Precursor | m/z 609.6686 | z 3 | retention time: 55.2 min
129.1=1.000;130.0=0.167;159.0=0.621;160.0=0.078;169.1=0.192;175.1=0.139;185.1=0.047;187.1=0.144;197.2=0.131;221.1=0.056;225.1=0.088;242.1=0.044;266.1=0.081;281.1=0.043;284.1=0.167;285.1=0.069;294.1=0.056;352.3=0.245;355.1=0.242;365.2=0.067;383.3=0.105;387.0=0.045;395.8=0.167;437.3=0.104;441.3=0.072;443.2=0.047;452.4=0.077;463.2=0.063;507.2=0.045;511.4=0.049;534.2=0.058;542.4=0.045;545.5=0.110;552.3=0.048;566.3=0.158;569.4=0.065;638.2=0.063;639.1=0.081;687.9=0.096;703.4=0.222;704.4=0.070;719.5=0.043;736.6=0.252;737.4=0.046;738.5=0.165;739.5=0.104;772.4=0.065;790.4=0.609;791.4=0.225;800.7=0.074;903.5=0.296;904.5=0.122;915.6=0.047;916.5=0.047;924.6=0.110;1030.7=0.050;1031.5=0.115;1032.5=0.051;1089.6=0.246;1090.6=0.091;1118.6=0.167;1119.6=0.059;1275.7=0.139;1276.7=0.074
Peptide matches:
1) GGIKPVSVWLSHEYVR (confidence 99%)
Precursor mass error: +0.0 ppm
Explained intensity: 55%
Bonds covered: 11 of 15
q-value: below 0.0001
Protein's organism: Mycolicibacterium smegmatis
Peaks accounted for:
129.1=1.000 ?;130.0=0.167 ?;159.0=0.621 immonium W;160.0=0.078 ?;169.1=0.192 ?;175.1=0.139 y1;185.1=0.047 ?;187.1=0.144 ?;197.2=0.131 ?;221.1=0.056 ?;225.1=0.088 ?;242.1=0.044 ?;266.1=0.081 ?;281.1=0.043 ?;284.1=0.167 y4++;285.1=0.069 ?;294.1=0.056 ?;352.3=0.245 y5++;355.1=0.242 ?;365.2=0.067 ?;383.3=0.105 ?;387.0=0.045 ?;395.8=0.167 y6++;437.3=0.104 y3;441.3=0.072 ?;443.2=0.047 ?;452.4=0.077 y7++;463.2=0.063 ?;507.2=0.045 ?;511.4=0.049 ?;534.2=0.058 ?;542.4=0.045 ?;545.5=0.110 y8++;552.3=0.048 b6;566.3=0.158 y4;569.4=0.065 ?;638.2=0.063 y10++;639.1=0.081 ?;687.9=0.096 y11++;703.4=0.222 y5;704.4=0.070 y5 isotope;719.5=0.043 ?;736.6=0.252 y12++;737.4=0.046 ?;738.5=0.165 b8;739.5=0.104 ?;772.4=0.065 y6-H2O;790.4=0.609 y6;791.4=0.225 y6 isotope;800.7=0.074 y13++;903.5=0.296 y7;904.5=0.122 y7 isotope;915.6=0.047 ?;916.5=0.047 ?;924.6=0.110 b9;1030.7=0.050 ?;1031.5=0.115 ?;1032.5=0.051 ?;1089.6=0.246 y8;1090.6=0.091 y8 isotope;1118.6=0.167 ?;1119.6=0.059 ?;1275.7=0.139 y10;1276.7=0.074 y10 isotope

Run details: Taxon: Mycolicibacterium smegmatis. Conditions of this sample: material: whole cells; medium: Middlebrook 7H9; time: mid-exponential phase (OD600 0.8); genotype: nagA deletion mutant. Proteolysis: trypsin. Note that the instrument was Orbitrap Fusion. MS2 resolution: low (0.5 m/z tolerance).